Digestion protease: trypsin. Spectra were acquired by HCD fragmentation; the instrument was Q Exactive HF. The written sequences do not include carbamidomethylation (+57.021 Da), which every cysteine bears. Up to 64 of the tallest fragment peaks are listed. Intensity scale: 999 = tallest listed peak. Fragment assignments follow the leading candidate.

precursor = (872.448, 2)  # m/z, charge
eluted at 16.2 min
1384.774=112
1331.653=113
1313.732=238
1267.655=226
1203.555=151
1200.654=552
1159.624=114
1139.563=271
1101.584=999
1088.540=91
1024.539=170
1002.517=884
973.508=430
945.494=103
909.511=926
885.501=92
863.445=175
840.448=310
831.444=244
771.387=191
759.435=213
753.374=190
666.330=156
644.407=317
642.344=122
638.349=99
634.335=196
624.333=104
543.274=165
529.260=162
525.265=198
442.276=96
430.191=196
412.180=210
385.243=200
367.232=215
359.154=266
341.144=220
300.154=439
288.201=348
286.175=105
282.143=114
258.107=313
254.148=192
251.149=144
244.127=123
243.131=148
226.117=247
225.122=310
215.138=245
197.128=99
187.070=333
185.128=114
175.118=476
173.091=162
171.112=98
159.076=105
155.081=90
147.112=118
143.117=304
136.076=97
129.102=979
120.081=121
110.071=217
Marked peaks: 175.118 is y1 | 973.508 is y8 | 1088.540 is y9 | 1203.555 is y10 | 1331.653 is y11 | 666.330 is y11²⁺ | 243.131 is b2 | 300.154 is b3 | 771.387 is b7 | 442.276 is y4-CH4SO | 909.511 is y8-CH4SO | 1024.539 is y9-CH4SO | 1139.563 is y10-CH4SO | 1267.655 is y11-CH4SO | 634.335 is y11-CH4SO²⁺ | 225.122 is b2-H2O | 282.143 is b3-H2O | 638.349 is b6-H2O | 753.374 is b7-H2O | 215.138 is a2 | 840.448 is prec-CH4SO²⁺ | 863.445 is prec-H2O²⁺ | 341.144 is int. DPQ | 359.154 is int. KN(deam)D
Rank 1: ELGIKN(deam)DPQLELAM(ox)R [0.98]
Matched intensity: 38%
Bond coverage: 7 of 14
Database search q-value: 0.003
Order taken from the database: E1-L2, P8-M14